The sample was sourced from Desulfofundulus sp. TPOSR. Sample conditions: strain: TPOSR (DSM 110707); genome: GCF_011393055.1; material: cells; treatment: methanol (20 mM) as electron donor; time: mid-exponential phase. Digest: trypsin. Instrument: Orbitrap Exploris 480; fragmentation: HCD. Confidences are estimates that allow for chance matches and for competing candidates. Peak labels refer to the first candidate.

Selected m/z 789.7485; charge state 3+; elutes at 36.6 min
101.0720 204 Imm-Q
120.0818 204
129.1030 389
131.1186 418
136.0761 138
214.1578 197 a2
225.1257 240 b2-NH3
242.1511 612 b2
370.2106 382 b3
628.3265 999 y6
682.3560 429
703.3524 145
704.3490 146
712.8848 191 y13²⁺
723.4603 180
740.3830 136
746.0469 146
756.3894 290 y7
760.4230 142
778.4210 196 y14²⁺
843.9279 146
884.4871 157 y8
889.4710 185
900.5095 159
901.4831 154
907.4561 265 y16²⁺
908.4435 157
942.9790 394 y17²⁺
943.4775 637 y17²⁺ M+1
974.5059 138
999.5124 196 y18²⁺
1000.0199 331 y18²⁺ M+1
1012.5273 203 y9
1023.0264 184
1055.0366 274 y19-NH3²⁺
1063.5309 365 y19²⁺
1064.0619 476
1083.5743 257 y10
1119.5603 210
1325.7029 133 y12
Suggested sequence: LQQLAEEMVELAQKQPPAMGR (99%)
Precursor mass error: +6.3 ppm
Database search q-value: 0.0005
Protein match: Iron only hydrogenase large subunit, C-terminal domain (SAMN02745219_01256, A0A1M6EN10)
Observed mass: 2366.224 Da